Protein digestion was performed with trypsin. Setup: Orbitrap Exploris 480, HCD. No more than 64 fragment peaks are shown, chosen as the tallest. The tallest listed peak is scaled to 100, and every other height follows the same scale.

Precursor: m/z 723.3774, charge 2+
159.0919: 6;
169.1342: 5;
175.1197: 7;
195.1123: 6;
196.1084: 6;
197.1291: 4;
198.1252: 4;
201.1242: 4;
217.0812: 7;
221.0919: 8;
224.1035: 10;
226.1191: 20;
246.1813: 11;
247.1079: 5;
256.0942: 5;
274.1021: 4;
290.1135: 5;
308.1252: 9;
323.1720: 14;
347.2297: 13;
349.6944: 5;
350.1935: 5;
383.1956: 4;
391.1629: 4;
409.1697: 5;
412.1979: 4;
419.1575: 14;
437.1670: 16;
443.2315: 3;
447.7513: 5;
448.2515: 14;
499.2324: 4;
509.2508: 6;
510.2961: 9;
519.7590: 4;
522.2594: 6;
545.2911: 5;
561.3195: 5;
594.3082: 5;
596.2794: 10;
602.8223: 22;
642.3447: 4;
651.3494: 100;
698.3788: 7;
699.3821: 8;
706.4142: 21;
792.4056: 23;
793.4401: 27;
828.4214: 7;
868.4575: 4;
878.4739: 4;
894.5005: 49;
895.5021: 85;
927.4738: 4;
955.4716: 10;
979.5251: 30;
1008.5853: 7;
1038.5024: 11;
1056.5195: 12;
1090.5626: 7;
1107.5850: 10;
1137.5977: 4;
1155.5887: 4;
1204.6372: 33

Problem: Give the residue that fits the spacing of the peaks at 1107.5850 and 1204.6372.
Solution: Observed difference: 97.0522. Matching residue: proline (P). Residue mass: 97.0528.

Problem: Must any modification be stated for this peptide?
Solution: None to report.

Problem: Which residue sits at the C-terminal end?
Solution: Lysine (K)

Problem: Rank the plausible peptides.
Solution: {"GSPPQWSPVYTVK": "99%"}

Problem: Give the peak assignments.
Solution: y11 2+ = 651.3494 | y10 = 1204.6372 | y8 = 979.5251 | y7 = 793.4401 | y10 2+ = 602.8223 | y6 = 706.4142 | PQ internal = 226.1191 | PPQ internal = 323.1720 | y3 = 347.2297 | y2 = 246.1813 | y9 = 1107.5850 | b3-H2O = 224.1035 | PPQWS internal = 596.2794 | y4 = 510.2961 | y9-NH3 = 1090.5626 | PPQW internal = 509.2508 | PP internal = 195.1123 | Imm-W = 159.0919 | y9-H2O 2+ = 545.2911 | PV-CO internal = 169.1342 | y10-NH3 2+ = 594.3082 | PV internal = 197.1291 | TV internal = 201.1242 | PQ-CO internal = 198.1252 | PQWS internal = 499.2324 | PQW internal = 412.1979 | y11-H2O 2+ = 642.3447
Likely also present: YGSEIPVHILC(+57.02)R, 2+, precursor 722.38. Ions: y1 = 175.1197 | b2 = 221.0919 | b3 = 308.1252 | b4 = 437.1670 | y4 = 561.3195 | y5 = 698.3788 | y7 = 894.5005